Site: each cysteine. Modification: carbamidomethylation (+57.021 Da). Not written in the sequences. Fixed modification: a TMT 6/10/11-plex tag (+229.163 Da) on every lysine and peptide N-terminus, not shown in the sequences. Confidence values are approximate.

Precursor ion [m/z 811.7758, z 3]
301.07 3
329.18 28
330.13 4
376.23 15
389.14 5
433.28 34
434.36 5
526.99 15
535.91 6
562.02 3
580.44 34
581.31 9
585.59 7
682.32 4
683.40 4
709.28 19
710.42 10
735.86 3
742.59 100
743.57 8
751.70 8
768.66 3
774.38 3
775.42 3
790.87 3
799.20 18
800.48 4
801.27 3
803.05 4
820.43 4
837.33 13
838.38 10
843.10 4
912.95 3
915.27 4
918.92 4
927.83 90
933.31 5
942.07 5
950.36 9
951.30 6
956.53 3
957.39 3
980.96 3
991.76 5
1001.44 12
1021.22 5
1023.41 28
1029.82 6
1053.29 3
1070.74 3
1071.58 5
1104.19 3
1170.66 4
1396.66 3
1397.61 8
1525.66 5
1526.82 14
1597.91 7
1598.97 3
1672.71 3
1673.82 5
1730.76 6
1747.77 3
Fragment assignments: 376.23 (y1), 433.28 (y2), 580.44 (y3), 709.28 (y4), 837.33 (y5), 950.36 (y6), 682.32 (y10^2+), 768.66 (y12^2+), 1053.29 (y17^2+), 329.18 (b1), 742.59 (b12^2+), 799.20 (b13^2+), 927.83 (b15^2+), 1001.44 (b16^2+), 820.43 (y5-NH3), 301.07 (a1), 434.36 (y2 isotope), 581.31 (y3 isotope), 710.42 (y4 isotope), 951.30 (y6 isotope)
Possible sequences: {"VPPEVM[Oxidation]TAVDQALQEFGK": "99%"}
PTMs: oxidation on M6
Elemental formula: C103[13C]8H179N23[15N]2O33S
Precursor error: +1.2 ppm
Cleavages seen: 9 of 17
Protein's organism: Mus musculus
Residues whose order the peaks leave open: P2-M6, T7-A8, V9-A12

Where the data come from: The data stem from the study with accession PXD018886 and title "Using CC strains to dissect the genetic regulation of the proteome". Species: Mus musculus. Liver proteomes from male and female mice of 58 Collaborative Cross inbred strains were profiled to study genetic and sex regulation of protein abundance and map protein QTLs. Samples were multiplexed in twelve TMT11plex sets with a pooled reference channel, each fractionated before LC-MS/MS. Conditions of this sample: material: liver; strain: Collaborative Cross inbred strains (mixed); mixed: 10 Collaborative Cross mice of both sexes plus pooled reference channel. The protein sample was treated with trypsin for digestion. Setup: Orbitrap Fusion Lumos, CID. Fragment masses are of low resolution, good to about 0.5 m/z.